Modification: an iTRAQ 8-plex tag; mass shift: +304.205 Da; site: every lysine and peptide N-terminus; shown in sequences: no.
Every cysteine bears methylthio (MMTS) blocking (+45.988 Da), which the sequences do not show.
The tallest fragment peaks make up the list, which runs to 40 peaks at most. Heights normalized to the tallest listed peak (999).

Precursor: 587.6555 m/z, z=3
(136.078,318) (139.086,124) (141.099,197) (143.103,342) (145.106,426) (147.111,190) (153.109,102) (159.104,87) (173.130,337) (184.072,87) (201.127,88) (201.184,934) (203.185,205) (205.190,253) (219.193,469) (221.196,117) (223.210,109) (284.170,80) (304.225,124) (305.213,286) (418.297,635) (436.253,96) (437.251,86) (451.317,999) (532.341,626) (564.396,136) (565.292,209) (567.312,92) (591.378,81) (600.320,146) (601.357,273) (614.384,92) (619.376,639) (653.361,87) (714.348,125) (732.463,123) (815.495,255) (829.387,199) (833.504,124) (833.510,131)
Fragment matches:
  451.317 y1 +K
  600.320 y2 +C
  714.348 y3 +N
  829.387 y4 +D
  418.297 b1 +I
  532.341 b2 +N
  619.376 b3 +S
  732.463 b4 +I
  833.504 b5 +T
  601.357 b3-H2O
  815.495 b5-H2O
  591.378 a3
  305.213 whole tag
Likeliest peptide: INSITVDNCK
Est. probability: 99%
Other candidates: none found
Modified residues: only the fixed ones; Monoisotopic mass: 1759.9422 Da; Precursor error: +1.4 ppm; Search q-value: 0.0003; Source protein: Adenylyl cyclase-associated protein 1 (CAP1, Q01518); Protein positions: 367-376; Organism: Homo sapiens; Observed mass: 1759.945 Da

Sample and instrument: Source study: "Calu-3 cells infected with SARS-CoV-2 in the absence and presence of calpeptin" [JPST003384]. Sample species: Homo sapiens. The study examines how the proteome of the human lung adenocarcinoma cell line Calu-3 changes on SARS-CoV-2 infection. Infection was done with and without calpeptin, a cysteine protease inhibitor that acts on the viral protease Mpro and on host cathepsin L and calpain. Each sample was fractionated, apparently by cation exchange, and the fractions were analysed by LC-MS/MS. Sample conditions: strain: Calu-3; material: cells. The digestion used trypsin. The instrument in this experiment was TripleTOF 5600.